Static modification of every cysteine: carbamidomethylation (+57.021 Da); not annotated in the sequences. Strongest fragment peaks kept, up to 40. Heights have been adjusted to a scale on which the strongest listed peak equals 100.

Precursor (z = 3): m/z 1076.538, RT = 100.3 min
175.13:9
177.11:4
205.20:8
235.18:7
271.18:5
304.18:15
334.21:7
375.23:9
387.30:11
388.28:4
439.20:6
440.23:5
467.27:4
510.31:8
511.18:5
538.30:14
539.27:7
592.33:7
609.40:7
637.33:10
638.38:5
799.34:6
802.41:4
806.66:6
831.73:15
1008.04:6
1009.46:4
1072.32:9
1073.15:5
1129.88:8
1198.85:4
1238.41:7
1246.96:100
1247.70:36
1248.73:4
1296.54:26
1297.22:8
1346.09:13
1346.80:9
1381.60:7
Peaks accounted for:
- 175.13: y1
- 387.30: y3
- 806.66: y14(2+)
- 1072.32: y18(2+)
- 1129.88: y19(2+)
- 1246.96: y21(2+)
- 831.73: y21(3+)
- 1296.54: y22(2+)
- 1346.09: y23(2+)
- 205.20: b2
- 304.18: b3
- 467.27: b4
- 538.30: b5
- 637.33: b6
- 177.11: a2
- 439.20: a4
- 510.31: a5
- 638.38: b6 M+1
Top hit: GFVYAVVPHDEWSEARPEEVESIVDIVR
Estimated probability: 90%
Modified residues: none; Theoretical neutral mass: 3226.5935 Da; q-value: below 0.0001; Observed mass: 3226.592 Da; Residues whose order the peaks leave open: G1-F2, P8-H9, E11-E14, A15-D25, I26-V27

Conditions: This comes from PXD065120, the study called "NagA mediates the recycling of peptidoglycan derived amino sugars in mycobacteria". The sample was sourced from Mycolicibacterium smegmatis. Experimental condition: material: whole cells; medium: Middlebrook 7H9; time: mid-exponential phase (OD600 0.8); genotype: wild type. Protease: trypsin. These spectra were measured on Orbitrap Fusion. Fragment masses are of low resolution, good to about 0.5 m/z.